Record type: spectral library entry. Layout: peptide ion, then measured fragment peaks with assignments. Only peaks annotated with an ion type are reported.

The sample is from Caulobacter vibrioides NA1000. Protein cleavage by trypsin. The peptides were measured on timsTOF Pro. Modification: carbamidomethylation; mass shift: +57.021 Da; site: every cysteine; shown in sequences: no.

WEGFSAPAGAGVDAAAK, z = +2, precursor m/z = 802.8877
288.136	4	a2
316.128	8	b2
345.156	2	a3
360.223	2	y4
373.150	7	b3
475.254	2	y5
492.221	9	a4
520.220	6	b4
574.316	2	y6
589.245	3	b5-H2O
607.249	3	b5
631.338	6	y7
636.323	2	y15-H2O^2
650.295	7	a6
660.273	7	b6-H2O
678.289	13	b6
702.384	1	y8
759.400	7	y9
794.381	9	precursor-NH3^2
830.433	4	y10
927.487	45	y11
998.521	9	y12
1085.559	9	y13
1289.650	4	y15
1290.648	5	y15 isotope
1604.765	100	precursor
Match confidence: 99%